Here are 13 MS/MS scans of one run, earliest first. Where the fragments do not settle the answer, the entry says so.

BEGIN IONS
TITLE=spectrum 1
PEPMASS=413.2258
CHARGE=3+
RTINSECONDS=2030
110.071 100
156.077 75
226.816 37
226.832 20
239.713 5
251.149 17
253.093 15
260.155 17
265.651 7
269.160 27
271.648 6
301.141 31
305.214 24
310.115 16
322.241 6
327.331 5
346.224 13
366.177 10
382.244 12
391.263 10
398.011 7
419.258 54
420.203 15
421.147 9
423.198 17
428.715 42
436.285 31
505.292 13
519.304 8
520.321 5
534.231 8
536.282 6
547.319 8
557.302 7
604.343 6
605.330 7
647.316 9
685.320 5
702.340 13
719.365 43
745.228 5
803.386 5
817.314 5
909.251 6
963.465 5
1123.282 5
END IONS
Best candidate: (+304.21)-NQGDHLLH, very high
Monoisotopic mass: 1236.6536 Da; Precursor mass error: +1.6 ppm; Order not fixed by the main ion series: none
Fragment annotation: 156.077 (y1 +H), 269.160 (y2 +L), 382.244 (y3 +L), 519.304 (y4 +H), 260.155 (y4++), 419.258 (b1 +(+304.21)-N), 547.319 (b2 +Q), 604.343 (b3 +G), 719.365 (b4 +D), 428.715 (b5++ +H), 251.149 (y2-H2O), 702.340 (b4-NH3), 420.203 (b5-NH3++), 391.263 (a1), 253.093 (internal DH), 310.115 (internal GDH), 366.177 (internal DHL), 423.198 (internal GDHL), 110.071 (imm. H), 305.214 (intact tag)

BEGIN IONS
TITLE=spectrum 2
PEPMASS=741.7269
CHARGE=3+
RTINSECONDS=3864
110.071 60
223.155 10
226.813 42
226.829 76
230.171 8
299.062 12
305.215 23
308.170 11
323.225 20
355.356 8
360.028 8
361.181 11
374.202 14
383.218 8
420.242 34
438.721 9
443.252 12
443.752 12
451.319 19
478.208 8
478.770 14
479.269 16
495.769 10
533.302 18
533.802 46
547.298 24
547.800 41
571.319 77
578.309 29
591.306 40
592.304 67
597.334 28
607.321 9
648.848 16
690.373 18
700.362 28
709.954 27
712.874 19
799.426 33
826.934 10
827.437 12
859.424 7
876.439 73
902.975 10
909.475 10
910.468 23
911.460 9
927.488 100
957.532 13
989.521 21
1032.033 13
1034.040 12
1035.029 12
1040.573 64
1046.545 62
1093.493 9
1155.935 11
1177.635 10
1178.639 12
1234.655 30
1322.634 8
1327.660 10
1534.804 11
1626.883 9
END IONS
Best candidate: (+304.21)-N(+0.98)GNVGEIGHIQVEPLGER, very high
Monoisotopic mass: 2222.1616 Da; Precursor mass error: -1.2 ppm; Order not fixed by the main ion series: G2-N3, G5-E6, P14-L15, G16-R18
Fragment annotation: 361.181 (y3 +GER), 571.319 (y5 +PL), 700.362 (y6 +E), 799.426 (y7 +V), 927.488 (y8 +Q), 1040.573 (y9 +I), 1177.635 (y10 +H), 1234.655 (y11 +G), 420.242 (b1 +(+304.21)-N(+0.98)), 591.306 (b3 +GN), 690.373 (b4 +V), 876.439 (b6 +GE), 989.521 (b7 +I), 1046.545 (b8 +G), 592.304 (b9++ +H), 648.848 (b10++ +I), 712.874 (b11++ +Q), 826.934 (b13++ +VE), 909.475 (y8-H2O), 910.468 (y8-NH3), 308.170 (internal IGH), 110.071 (imm. H), 305.215 (intact tag), 827.437 (b13++ isotope), 1178.639 (y10 isotope)

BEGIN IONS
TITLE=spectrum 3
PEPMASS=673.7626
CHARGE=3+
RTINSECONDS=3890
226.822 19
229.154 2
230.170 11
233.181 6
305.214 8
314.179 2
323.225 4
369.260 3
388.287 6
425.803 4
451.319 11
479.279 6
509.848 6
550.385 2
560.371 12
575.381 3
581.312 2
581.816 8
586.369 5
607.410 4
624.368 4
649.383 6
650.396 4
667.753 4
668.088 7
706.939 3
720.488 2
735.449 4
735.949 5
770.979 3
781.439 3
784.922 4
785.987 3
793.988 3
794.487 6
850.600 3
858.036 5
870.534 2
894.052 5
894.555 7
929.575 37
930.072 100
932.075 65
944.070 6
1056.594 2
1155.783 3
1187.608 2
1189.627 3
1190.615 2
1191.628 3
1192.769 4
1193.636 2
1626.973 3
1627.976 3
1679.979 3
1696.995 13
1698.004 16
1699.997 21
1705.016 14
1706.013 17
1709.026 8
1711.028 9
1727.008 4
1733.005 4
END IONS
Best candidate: (+304.21)-K(+304.21)IIGEQLGVK(+304.21) with a sodium ion in place of a proton (+21.982 Da); the site is not settled, low
Fragment annotation: 451.319 (y1 +K(+304.21)), 550.385 (y2 +V), 607.410 (y3 +G), 720.488 (y4 +L), 1056.594 (y7 +GE(+21.98)Q), 369.260 (b1++ +(+304.21)-K(+304.21)), 850.600 (b2 +I), 425.803 (b2++), 586.369 (b5++ +IGE(+21.98)), 650.396 (b6++ +Q), 706.939 (b7++ +L), 735.449 (b8++ +G), 667.753 (p-H2O+++), 668.088 (p-NH3+++), 305.214 (intact tag), 735.949 (b8++ isotope)

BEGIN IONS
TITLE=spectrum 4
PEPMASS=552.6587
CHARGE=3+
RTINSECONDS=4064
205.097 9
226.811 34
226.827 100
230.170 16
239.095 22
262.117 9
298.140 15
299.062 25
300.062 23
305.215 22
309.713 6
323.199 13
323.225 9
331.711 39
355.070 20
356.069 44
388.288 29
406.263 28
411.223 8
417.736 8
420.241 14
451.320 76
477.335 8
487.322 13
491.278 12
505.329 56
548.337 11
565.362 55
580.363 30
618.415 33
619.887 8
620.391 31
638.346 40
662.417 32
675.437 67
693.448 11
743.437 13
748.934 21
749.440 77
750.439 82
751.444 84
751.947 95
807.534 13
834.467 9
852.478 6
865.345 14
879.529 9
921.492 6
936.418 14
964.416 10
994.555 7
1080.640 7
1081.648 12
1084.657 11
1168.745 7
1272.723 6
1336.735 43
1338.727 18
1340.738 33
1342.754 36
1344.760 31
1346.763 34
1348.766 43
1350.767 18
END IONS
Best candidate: (+304.21)-TVIGFGS(+27.99)PNK(+304.21), high
Monoisotopic mass: 1654.9540 Da; Precursor mass error: +0.2 ppm; Order not fixed by the main ion series: none
Fragment annotation: 451.320 (y1 +K(+304.21)), 565.362 (y2 +N), 662.417 (y3 +P), 331.711 (y3++), 834.467 (y5 +GS(+27.99)), 417.736 (y5++), 406.263 (b1 +(+304.21)-T), 505.329 (b2 +V), 618.415 (b3 +I), 675.437 (b4 +G), 879.529 (b6 +FG), 994.555 (b7 +S(+27.99)), 548.337 (y2-NH3), 323.199 (y3-NH3++), 487.322 (b2-H2O), 477.335 (a2), 262.117 (internal GFG), 305.215 (intact tag)

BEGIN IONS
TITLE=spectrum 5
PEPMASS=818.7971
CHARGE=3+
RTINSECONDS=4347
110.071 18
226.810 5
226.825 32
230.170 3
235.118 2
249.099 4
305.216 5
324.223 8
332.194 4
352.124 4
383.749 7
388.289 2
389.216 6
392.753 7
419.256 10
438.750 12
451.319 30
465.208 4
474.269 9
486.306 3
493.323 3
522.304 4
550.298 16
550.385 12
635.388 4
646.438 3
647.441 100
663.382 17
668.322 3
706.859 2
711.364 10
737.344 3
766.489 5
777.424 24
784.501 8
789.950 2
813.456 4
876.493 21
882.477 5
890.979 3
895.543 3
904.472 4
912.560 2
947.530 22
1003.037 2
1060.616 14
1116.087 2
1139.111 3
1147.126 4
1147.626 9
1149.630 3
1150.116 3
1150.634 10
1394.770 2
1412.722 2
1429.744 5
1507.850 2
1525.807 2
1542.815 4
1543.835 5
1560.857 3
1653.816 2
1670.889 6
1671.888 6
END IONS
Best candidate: (+304.21)-NMINVALN(-17.03)NGTLQHPVK(+304.21), very low; or (+304.21)-NMINVALNN(-17.03)GTLQHPVK(+304.21), very low
Fragment annotation, taking the likeliest candidate: 451.319 (y1 +K(+304.21)), 550.385 (y2 +V), 647.441 (y3 +P), 324.223 (y3++), 784.501 (y4 +H), 392.753 (y4++), 912.560 (y5 +Q), 1394.770 (y10), 1507.850 (y11 +L), 789.950 (y12++ +A), 419.256 (b1 +(+304.21)-N), 550.298 (b2 +M), 663.382 (b3 +I), 777.424 (b4 +N), 876.493 (b5 +V), 947.530 (b6 +A), 1060.616 (b7 +L), 1429.744 (b11), 1542.815 (b12 +L), 1670.889 (b13 +Q), 904.472 (b14++ +H), 766.489 (y4-H2O), 895.543 (y5-NH3), 1412.722 (b11-NH3), 1525.807 (b12-NH3), 522.304 (a2), 635.388 (a3), 235.118 (internal HP), 110.071 (imm. H), 305.216 (intact tag), 1671.888 (b13 isotope)

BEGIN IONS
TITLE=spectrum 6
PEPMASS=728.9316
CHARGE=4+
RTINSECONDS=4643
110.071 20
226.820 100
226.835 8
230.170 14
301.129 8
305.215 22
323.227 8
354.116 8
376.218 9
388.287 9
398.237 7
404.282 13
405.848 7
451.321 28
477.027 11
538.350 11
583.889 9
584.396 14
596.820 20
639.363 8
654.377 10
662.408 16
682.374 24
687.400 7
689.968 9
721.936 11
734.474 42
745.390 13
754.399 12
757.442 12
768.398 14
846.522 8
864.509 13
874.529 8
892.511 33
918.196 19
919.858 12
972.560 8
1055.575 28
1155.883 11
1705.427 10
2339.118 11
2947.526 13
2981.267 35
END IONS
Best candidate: (+304.21)-VS(+27.99)YPIYHIDNIVK(+304.21)PVSK(+304.21), moderate
Fragment annotation: 451.321 (y1 +K(+304.21)), 538.350 (y2 +S), 734.474 (y4 +PV), 583.889 (y5++ +K(+304.21)), 689.968 (y7++ +IV), 404.282 (b1 +(+304.21)-V), 682.374 (b3 +S(+27.99)Y), 892.511 (b5 +PI), 1055.575 (b6 +Y), 596.820 (b7++ +H), 654.377 (a3), 110.071 (imm. H), 305.215 (intact tag)

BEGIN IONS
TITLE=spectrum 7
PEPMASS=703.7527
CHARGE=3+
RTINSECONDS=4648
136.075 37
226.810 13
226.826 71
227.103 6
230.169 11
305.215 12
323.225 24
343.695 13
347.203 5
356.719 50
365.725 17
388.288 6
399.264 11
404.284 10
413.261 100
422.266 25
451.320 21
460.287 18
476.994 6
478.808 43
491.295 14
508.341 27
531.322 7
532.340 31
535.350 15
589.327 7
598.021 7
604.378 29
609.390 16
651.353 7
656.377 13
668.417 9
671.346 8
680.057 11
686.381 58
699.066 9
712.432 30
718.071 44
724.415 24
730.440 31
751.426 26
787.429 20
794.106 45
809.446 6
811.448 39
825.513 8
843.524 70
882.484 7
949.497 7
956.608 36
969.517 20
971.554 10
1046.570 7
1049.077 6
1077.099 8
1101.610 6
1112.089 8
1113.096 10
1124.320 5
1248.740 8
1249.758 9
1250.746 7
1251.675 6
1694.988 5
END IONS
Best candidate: (+304.21)-VQPTIILASASS(+27.99)TGK(+304.21), high
Monoisotopic mass: 2108.2338 Da; Precursor mass error: +1.2 ppm; Taxon: Bdellovibrio bacteriovorus; Order not fixed by the main ion series: P3-T4, L7-A8
Fragment annotation: 451.320 (y1 +K(+304.21)), 508.341 (y2 +G), 609.390 (y3 +T), 724.415 (y4 +S(+27.99)), 811.448 (y5 +S), 882.484 (y6 +A), 969.517 (y7 +S), 404.284 (b1 +(+304.21)-V), 532.340 (b2 +Q), 730.440 (b4 +PT), 843.524 (b5 +I), 956.608 (b6 +I), 712.432 (b4-H2O), 825.513 (b5-H2O), 305.215 (intact tag)

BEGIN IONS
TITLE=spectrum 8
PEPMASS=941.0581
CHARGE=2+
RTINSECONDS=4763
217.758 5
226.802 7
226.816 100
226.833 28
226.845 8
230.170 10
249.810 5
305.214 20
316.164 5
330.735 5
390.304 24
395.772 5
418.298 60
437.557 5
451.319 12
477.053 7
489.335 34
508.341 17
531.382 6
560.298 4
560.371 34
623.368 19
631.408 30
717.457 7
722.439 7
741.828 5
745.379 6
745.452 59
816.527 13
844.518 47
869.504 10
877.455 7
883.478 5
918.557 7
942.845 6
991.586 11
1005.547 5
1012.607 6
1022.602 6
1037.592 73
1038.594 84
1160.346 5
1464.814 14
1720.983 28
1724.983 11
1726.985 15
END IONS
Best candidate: (+304.21)-IAAANVPAFVS(+27.99)GK(+304.21), high
Monoisotopic mass: 1880.1017 Da; Precursor mass error: -0.0 ppm; Order not fixed by the main ion series: P7-A8
Fragment annotation: 451.319 (y1 +K(+304.21)), 508.341 (y2 +G), 623.368 (y3 +S(+27.99)), 722.439 (y4 +V), 869.504 (y5 +F), 1037.592 (y7 +PA), 418.298 (b1 +(+304.21)-I), 489.335 (b2 +A), 560.371 (b3 +A), 631.408 (b4 +A), 745.452 (b5 +N), 844.518 (b6 +V), 1012.607 (b8 +PA), 390.304 (a1), 717.457 (a5), 816.527 (a6), 316.164 (internal PAF), 305.214 (intact tag), 1038.594 (y7 isotope)

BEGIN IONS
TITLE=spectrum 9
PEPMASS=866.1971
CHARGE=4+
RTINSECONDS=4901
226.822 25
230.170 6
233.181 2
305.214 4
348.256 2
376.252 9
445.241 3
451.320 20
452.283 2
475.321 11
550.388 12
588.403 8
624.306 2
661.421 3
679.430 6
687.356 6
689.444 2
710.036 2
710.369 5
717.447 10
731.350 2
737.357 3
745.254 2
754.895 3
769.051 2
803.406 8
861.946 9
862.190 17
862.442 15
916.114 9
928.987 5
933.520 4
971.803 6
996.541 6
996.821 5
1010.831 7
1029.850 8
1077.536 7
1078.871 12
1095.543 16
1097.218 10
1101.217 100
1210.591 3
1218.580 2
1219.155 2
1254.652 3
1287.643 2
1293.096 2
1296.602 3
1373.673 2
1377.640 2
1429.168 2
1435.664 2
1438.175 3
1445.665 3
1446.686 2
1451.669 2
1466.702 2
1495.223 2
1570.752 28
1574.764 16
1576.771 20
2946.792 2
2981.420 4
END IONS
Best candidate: (+304.21)-AVIESENSAERDQLLENLQEGMEVK(+304.21) plus a sodium ion in place of a proton (+21.982 Da), site not determined, low
Fragment annotation: 451.320 (y1 +K(+304.21)), 550.388 (y2 +V), 679.430 (y3 +E), 687.356 (y9++), 928.987 (y13++), 710.036 (y15+++ +RD), 376.252 (b1 +(+304.21)-A), 475.321 (b2 +V), 588.403 (b3 +I), 717.447 (b4 +E), 933.520 (b6 +SE), 803.406 (b12++), 661.421 (y3-H2O), 1429.168 (y22-NH3++), 348.256 (a1), 861.946 (p-NH3++++), 305.214 (intact tag), 862.190 (p-NH3++++ isotope), 862.442 (p-NH3++++ 2nd isotope)

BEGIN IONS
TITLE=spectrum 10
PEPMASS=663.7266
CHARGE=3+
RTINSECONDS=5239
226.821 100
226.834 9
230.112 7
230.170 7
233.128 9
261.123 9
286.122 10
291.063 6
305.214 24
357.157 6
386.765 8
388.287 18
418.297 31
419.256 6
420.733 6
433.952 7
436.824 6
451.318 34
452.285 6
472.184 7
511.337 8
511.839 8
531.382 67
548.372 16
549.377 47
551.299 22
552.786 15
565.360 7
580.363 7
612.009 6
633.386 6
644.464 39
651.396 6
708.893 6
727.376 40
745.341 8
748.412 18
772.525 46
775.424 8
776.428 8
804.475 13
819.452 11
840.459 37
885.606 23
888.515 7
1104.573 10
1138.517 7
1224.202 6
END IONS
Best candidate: (+304.21)-ILIQLPGMAD(-18.01)AEK(+304.21), high
Monoisotopic mass: 1988.1626 Da; Precursor mass error: -2.3 ppm; Taxon: Bdellovibrio bacteriovorus; Order not fixed by the main ion series: P6-M8
Fragment annotation: 451.318 (y1 +K(+304.21)), 580.363 (y2 +E), 651.396 (y3 +A), 748.412 (y4 +D(-18.01)), 819.452 (y5 +A), 1104.573 (y8 +PGM), 552.786 (y8++), 418.297 (b1 +(+304.21)-I), 531.382 (b2 +L), 644.464 (b3 +I), 772.525 (b4 +Q), 885.606 (b5 +L), 633.386 (y3-H2O), 286.122 (internal PGM), 357.157 (internal PGMA), 452.285 (internal IQLP), 305.214 (intact tag)

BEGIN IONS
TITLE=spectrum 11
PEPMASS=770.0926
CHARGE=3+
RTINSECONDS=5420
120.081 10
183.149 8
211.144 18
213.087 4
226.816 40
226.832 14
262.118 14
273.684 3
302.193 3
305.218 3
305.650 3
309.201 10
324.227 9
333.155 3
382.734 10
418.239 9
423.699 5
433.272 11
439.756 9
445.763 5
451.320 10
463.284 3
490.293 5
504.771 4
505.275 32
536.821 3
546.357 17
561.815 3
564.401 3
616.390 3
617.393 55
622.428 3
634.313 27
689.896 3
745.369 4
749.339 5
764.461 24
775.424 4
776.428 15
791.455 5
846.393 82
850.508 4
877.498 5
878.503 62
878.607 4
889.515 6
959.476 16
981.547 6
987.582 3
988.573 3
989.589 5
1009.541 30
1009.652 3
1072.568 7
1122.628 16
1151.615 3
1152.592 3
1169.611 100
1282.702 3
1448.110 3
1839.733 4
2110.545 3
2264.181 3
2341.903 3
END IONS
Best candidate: (+304.21)-QLAFNMLP(+15.99)LLPDSEGSVR with an M+1 precursor, moderate; or (+304.21)-QLAFNM(+15.99)LPLLPDSEGSVR with an M+1 precursor, very low
Fragment annotation, taking the likeliest candidate: 418.239 (y4), 634.313 (y6 +SE), 749.339 (y7 +D), 846.393 (y8 +P), 423.699 (y8++), 959.476 (y9 +L), 1072.568 (y10 +L), 433.272 (b1 +(+304.21)-Q), 546.357 (b2 +L), 617.393 (b3 +A), 764.461 (b4 +F), 878.503 (b5 +N), 1009.541 (b6 +M), 1122.628 (b7 +L), 850.508 (a5), 981.547 (a6), 183.149 (internal LP-CO), 211.144 (internal LP), 213.087 (internal PD), 262.118 (internal FN), 324.227 (internal LLP), 333.155 (internal AFN), 120.081 (imm. F)

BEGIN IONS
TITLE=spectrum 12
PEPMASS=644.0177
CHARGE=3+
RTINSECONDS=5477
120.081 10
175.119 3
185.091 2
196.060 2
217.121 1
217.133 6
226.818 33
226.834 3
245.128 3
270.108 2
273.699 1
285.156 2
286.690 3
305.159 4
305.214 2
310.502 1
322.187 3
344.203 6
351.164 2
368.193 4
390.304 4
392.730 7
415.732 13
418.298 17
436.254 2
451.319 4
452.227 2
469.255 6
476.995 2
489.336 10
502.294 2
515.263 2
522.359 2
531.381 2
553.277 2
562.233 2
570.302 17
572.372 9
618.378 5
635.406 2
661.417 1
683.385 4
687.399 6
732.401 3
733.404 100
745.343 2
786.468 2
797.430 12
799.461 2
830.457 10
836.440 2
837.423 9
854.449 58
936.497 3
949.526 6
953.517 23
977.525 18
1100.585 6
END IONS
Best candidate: (+304.21)-IAT(+27.99)DPFVGNLTFFR, high
Monoisotopic mass: 1929.0321 Da; Precursor mass error: -0.4 ppm; Order not fixed by the main ion series: none
Fragment annotation: 175.119 (y1 +R), 322.187 (y2 +F), 469.255 (y3 +F), 570.302 (y4 +T), 683.385 (y5 +L), 797.430 (y6 +N), 854.449 (y7 +G), 953.517 (y8 +V), 1100.585 (y9 +F), 418.298 (b1 +(+304.21)-I), 489.336 (b2 +A), 618.378 (b3 +T(+27.99)), 733.404 (b4 +D), 830.457 (b5 +P), 977.525 (b6 +F), 305.159 (y2-NH3), 452.227 (y3-NH3), 553.277 (y4-NH3), 836.440 (y7-H2O), 837.423 (y7-NH3), 936.497 (y8-NH3), 390.304 (a1), 949.526 (a6), 217.133 (internal PF-CO), 245.128 (internal PF), 285.156 (internal GNL), 515.263 (internal PFVGN), 120.081 (imm. F), 305.214 (intact tag)

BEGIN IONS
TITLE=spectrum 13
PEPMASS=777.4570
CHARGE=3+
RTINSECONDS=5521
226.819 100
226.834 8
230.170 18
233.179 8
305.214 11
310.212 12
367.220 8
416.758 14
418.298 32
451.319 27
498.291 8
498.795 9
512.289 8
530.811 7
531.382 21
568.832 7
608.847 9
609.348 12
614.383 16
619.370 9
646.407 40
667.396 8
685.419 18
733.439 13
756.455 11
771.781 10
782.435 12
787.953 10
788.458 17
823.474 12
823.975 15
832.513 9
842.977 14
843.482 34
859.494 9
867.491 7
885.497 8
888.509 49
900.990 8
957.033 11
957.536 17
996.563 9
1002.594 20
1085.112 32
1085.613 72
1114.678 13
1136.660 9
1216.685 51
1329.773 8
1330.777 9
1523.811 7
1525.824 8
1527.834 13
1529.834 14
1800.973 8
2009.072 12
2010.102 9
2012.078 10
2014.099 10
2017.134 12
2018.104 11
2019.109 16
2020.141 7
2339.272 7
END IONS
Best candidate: (+304.21)-LLDGGQLIPVLEAAYK(+304.21) with a sodium ion in place of a proton (+21.982 Da); the site is not settled, high
Taxon: Bdellovibrio bacteriovorus
Fragment annotation: 451.319 (y1 +K(+304.21)), 614.383 (y2 +Y), 685.419 (y3 +A), 756.455 (y4 +A), 1216.685 (y8), 608.847 (y8++), 1329.773 (y9 +I), 842.977 (y13++), 957.033 (y15++ +LD), 418.298 (b1 +(+304.21)-L), 531.382 (b2 +L), 646.407 (b3 +D), 888.509 (b6 +GGQ), 1114.678 (b8 +LI), 771.781 (p-NH3+++), 310.212 (internal IPV), 305.214 (intact tag), 609.348 (y8++ isotope), 957.536 (y15++ isotope), 1330.777 (y9 isotope)

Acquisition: The proteins were cleaved with trypsin. Instrument of acquisition: Orbitrap Fusion Lumos.